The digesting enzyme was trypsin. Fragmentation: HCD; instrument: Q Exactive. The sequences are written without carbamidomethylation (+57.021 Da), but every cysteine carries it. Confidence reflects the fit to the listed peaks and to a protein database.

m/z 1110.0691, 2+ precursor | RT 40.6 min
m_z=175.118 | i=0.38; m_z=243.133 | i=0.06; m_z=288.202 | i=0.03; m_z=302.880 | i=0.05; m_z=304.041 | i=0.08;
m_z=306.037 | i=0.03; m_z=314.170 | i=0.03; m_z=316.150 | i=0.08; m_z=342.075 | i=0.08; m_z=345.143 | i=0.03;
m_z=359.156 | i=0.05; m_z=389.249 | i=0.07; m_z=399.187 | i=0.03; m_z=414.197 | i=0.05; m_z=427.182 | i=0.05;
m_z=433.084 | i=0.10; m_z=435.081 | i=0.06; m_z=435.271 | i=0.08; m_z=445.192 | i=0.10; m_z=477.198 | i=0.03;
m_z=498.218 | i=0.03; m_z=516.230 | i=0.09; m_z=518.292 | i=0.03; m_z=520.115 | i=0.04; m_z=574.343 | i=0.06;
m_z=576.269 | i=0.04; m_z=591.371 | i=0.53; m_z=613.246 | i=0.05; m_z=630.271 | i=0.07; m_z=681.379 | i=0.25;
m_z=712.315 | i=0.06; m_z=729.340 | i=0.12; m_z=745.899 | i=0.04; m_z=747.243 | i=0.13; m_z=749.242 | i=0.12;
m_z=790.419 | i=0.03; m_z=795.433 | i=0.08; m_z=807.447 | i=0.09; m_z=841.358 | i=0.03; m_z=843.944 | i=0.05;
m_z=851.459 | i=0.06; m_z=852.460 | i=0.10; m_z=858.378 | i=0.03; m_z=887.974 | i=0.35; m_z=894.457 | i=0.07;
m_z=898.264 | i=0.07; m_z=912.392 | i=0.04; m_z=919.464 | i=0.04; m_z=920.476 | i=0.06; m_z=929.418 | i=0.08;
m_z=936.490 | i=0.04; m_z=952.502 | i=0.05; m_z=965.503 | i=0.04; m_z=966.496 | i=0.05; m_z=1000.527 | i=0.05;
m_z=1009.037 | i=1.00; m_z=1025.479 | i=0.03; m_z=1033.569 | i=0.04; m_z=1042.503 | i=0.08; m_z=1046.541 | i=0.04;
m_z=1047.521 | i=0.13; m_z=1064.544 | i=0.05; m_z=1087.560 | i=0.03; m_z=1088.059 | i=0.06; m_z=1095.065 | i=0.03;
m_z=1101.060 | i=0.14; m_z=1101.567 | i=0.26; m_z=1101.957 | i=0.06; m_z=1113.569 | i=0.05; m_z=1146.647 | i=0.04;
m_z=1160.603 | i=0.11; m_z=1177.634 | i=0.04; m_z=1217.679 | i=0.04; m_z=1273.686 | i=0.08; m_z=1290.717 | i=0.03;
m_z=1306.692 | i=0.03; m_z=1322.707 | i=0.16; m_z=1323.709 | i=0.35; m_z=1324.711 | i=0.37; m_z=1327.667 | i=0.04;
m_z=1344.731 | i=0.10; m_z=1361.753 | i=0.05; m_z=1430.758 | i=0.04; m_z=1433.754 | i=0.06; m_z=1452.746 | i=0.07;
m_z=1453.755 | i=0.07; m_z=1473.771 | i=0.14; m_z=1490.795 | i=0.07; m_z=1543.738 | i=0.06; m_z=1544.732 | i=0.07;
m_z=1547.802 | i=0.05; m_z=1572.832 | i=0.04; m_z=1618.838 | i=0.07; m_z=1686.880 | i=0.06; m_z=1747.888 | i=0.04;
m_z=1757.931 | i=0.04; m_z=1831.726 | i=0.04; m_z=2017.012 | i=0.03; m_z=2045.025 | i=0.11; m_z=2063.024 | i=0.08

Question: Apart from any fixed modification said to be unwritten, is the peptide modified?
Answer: No, nothing to report.

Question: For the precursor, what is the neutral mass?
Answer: It comes to 2218.124 Da, via (m/z − 1.00728) × 2.

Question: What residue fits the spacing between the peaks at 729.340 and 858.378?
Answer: Taking the difference yields 129.038, in agreement with glutamate (E), residue mass 129.043.

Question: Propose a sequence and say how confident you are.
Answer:
- SDLEANVEALIQETDFLRR - firm

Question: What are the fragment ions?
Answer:
175.118 → y1+
591.371 → y4+
807.447 → y6+
936.490 → y7+
1064.544 → y8+
1177.634 → y9+
1290.717 → y10+
1361.753 → y11+
681.379 → y11++
1490.795 → y12+
745.899 → y12++
795.433 → y13++
852.460 → y14++
887.974 → y15++
952.502 → y16++
1009.037 → y17++
316.150 → b3+
445.192 → b4+
516.230 → b5+
630.271 → b6+
729.340 → b7+
858.378 → b8+
929.418 → b9+
1042.503 → b10+
2045.025 → b18+
574.343 → y4-NH3+
790.419 → y6-NH3+
919.464 → y7-NH3+
1046.541 → y8-H2O+
1047.521 → y8-NH3+
1160.603 → y9-NH3+
1273.686 → y10-NH3+
1344.731 → y11-NH3+
1473.771 → y12-NH3+
1572.832 → y13-NH3+
1686.880 → y14-NH3+
843.944 → y14-NH3++
1000.527 → y17-NH3++
427.182 → b4-H2O+
498.218 → b5-H2O+
613.246 → b6-NH3+
712.315 → b7-NH3+
841.358 → b8-NH3+
912.392 → b9-NH3+
1025.479 → b10-NH3+
2017.012 → a18+
1101.060 → precursor-H2O++
243.133 → int(LE)
314.170 → int(LEA)
359.156 → int(QET)
414.197 → int(EANV)
1101.567 → precursor-H2O++ M+1

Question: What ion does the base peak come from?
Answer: m/z 1009.037 represents y17++, namely the last 17 residues (LEANVEALIQETDFLRR), charge 2+.

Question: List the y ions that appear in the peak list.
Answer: y1, y4, y6, y7, y8, y9, y10, y11, y12, y13, y14, y15, y16 and y17.

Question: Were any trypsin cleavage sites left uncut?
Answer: Missed sites: 1, after R18.

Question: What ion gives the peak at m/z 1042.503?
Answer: That peak, m/z 1042.503, is b10+: the first 10 residues (SDLEANVEAL), charge 1+.